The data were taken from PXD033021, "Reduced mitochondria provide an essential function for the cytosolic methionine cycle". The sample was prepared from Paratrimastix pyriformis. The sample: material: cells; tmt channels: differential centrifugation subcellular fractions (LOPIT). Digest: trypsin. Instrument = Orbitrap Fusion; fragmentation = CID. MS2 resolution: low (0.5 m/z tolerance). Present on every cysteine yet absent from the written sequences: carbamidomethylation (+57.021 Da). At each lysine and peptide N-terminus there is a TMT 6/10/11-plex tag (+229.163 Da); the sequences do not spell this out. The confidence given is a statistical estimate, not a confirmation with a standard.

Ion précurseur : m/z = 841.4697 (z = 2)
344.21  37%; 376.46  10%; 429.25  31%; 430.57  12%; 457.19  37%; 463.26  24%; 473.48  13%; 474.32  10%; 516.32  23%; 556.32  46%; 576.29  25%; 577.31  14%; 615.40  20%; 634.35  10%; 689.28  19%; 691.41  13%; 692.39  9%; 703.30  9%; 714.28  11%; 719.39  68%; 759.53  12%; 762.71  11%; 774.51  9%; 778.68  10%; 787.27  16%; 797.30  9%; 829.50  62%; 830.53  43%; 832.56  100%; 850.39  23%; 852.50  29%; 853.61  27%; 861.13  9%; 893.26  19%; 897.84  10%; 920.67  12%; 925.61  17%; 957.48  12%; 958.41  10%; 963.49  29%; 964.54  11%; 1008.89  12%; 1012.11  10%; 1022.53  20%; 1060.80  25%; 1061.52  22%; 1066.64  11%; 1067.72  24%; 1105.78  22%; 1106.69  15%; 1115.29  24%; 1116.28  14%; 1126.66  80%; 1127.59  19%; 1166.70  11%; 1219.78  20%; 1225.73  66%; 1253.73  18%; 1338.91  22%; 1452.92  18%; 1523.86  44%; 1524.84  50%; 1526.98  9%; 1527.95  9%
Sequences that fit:
  NIVYMPIFQATR: 99%
Modified residues: only the fixed ones
Theoretical neutral mass: 1680.9224 Da
Explained intensity: 32%
Cleavages seen: 5 of 11
Protein: Membrane carrier 2 (PAPYR_3574, M4QUY4)
Position in protein: 174-185
Order taken from the database: P6-R12
Marked peaks:
* 1126.66 = y9
* 719.39 = b4
* 1225.73 = y10
* 556.32 = b3
* 344.21 = b1
* 457.19 = b2
* 429.25 = a2
* 963.49 = y8
* 850.39 = b5
* 1338.91 = y11
* 1127.59 = y9+i
* 691.41 = a4
* 964.54 = y8+i